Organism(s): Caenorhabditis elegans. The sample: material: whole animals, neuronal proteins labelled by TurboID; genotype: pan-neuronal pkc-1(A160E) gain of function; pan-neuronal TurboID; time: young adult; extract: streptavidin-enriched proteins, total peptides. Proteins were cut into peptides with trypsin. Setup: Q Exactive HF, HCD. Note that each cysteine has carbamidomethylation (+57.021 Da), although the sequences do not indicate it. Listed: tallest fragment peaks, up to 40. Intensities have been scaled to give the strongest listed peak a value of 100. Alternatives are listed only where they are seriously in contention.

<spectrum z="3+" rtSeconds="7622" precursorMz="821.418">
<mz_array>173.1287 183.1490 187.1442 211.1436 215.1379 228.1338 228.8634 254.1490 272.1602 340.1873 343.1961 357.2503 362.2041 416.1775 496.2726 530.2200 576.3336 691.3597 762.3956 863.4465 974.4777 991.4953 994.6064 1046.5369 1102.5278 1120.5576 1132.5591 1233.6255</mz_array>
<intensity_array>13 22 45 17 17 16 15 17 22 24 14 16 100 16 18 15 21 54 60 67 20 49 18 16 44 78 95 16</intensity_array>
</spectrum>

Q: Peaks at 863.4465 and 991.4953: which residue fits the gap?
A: The gap is 128.0488, which matches glutamine (Q), residue mass 128.0586.

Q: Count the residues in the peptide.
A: 23 residues.

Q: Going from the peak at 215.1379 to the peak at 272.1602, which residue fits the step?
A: Difference 57.0223, in line with glycine (G) (residue mass 57.0215).

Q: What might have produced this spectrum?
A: LTGLAFTAQDNPLEQTADTISQK
Confidence: 0.99

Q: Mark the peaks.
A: [(362.20, "y3"), (1132.56, "b11"), (1120.56, "y10"), (863.45, "y8"), (762.40, "y7"), (691.36, "y6"), (991.50, "y9"), (187.14, "a2"), (1102.53, "y10-H2O"), (340.19, "internal PLE"), (183.15, "internal PL-CO"), (272.16, "b3"), (576.33, "y5"), (974.48, "y9-NH3"), (211.14, "internal PL"), (215.14, "b2"), (254.15, "b3-H2O"), (416.18, "internal TAQD"), (1233.63, "y11"), (343.20, "internal TGLA")]

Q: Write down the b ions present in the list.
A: b2, b3 and b11.

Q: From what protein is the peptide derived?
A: ATP synthase mitochondrial F1 complex assembly factor 2 (CELE_Y116A8C.27, Q9U2U3), residues 91 to 113.

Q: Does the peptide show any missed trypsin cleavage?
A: The peptide contains none.